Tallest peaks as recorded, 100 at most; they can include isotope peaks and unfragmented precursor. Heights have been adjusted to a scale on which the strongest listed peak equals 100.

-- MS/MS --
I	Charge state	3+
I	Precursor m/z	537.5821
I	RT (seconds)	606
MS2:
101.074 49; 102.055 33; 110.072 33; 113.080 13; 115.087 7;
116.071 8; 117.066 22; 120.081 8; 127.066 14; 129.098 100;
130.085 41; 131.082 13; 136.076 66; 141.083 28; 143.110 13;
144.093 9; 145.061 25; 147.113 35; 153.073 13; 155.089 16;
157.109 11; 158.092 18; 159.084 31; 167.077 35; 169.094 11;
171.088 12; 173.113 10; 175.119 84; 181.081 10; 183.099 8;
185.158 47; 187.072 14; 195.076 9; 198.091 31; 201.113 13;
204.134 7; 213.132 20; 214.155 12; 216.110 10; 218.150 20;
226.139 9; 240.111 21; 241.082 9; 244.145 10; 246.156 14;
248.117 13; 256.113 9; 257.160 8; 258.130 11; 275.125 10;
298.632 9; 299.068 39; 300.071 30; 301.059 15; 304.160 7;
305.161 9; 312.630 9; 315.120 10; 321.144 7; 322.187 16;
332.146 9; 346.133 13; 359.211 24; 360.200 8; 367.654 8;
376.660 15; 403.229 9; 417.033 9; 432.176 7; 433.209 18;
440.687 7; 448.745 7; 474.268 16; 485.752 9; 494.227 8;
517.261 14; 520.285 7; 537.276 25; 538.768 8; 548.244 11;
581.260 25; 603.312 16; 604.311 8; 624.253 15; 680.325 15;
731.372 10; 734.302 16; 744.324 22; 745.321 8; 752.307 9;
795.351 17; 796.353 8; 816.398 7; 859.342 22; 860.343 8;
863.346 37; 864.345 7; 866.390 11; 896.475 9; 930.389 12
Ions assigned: y1+ +R = 175.119; y2+ +A = 246.156; y4+ +DL = 474.268; y5+ +E = 603.312; y6+ +Q = 731.372; b2+ +HH(cam) = 332.146; b4+ +YE = 624.253; b4++ = 312.630; b5+ +Q = 752.307; b5++ = 376.660; b6++ +Q = 440.687; y1-H2O+ = 157.109; y1-NH3+ = 158.092; b5-H2O+ = 734.302; b5-H2O++ = 367.654; b6-NH3+ = 863.346; b6-NH3++ = 432.176; E immonium = 102.055; H immonium = 110.072; Y immonium = 136.076; y5+ isotope = 604.311; b6-NH3+ isotope = 864.345
Putative IDs: {"HH(cam)YEQQQEDLAR": "outside chance, 30%", "(cam)-HHYEQQQEDLAR": "outside chance, 25%", "H(cam)HYEQQQEDLAR": "outside chance, 20%"}
Observed mass: 1609.724 Da

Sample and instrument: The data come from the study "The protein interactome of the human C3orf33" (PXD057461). The origin of the sample is Homo sapiens. Sample conditions: strain: U2OS; material: cells; genotype: stable expression of 3xFlag-tagged C3orf33; treatment: anti-Flag affinity purification; medium: DMEM high glucose with 10% FBS; extract: anti-Flag bead eluate (3xFlag peptide competition). The digesting enzyme was trypsin. These spectra were measured on Q Exactive.